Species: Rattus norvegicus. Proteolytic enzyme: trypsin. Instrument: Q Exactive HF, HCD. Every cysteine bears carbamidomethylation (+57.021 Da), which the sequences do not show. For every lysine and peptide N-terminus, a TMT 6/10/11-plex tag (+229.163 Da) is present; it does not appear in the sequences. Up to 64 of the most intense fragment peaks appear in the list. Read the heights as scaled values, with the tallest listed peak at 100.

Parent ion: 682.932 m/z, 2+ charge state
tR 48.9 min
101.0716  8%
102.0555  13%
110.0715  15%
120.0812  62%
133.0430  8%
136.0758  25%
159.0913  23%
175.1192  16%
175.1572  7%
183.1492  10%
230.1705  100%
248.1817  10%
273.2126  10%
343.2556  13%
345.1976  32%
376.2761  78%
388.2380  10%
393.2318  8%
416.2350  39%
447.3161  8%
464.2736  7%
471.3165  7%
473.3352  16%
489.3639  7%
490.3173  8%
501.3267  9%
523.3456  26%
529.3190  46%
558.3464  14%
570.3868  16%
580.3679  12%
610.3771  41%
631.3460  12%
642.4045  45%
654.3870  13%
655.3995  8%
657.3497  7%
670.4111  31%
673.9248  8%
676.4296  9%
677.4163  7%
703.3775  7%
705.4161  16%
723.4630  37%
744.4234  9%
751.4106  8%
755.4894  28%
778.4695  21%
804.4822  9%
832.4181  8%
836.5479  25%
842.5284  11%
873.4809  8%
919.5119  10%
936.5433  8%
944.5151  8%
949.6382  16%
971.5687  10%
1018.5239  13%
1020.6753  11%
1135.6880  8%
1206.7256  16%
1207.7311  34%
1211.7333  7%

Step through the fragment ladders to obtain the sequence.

The precursor is at m/z 682.932, its charge is 2+, and its neutral mass is 1363.849 Da.

Series: y; read from: C-terminus; start: water plus a proton (19.018):
y1 376.2761: +357.2583 = K(+229.16)
y2 523.3456: +147.0695 = F
y3 610.3771: +87.0315 = S
y4 723.4630: +113.0859 = L/I
y5 836.5479: +113.0849 = L/I
y6 949.6382: +113.0903 = L/I
y7 1020.6753: +71.0371 = A
Mass difference, last y ion to MH+: 344.18 = D with the terminal +229.16

b ladder, read from the N-terminal end, beginning with a proton (1.007):
b1 345.1976: +344.1903 = D with the terminal +229.16
b2 416.2350: +71.0374 = A
b3 529.3190: +113.0840 = L/I
b4 642.4045: +113.0855 = L/I
b5 755.4894: +113.0849 = L/I
b6 842.5284: +87.0390 = S
The last b ion falls 504.32 short of MH+ minus water, which corresponds to a gap that fits F + K(+229.16) (order open)

The match is the peptide DALLLSFK. Its calculated mass is 1363.848 Da. The ladders do not distinguish L from I.

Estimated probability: 99%
Labelled peaks: y_1 = 376.2761, y_2 = 523.3456, y_3 = 610.3771, y_4 = 723.4630, y_5 = 836.5479, y_6 = 949.6382, y_7 = 1020.6753, b_1 = 345.1976, b_2 = 416.2350, b_3 = 529.3190, b_4 = 642.4045, b_5 = 755.4894, b_6 = 842.5284, b_7-18 = 971.5687, a_2 = 388.2380, a_3 = 501.3267, parent-18^2 = 673.9248, Imm-F = 120.0812, intact tag = 230.1705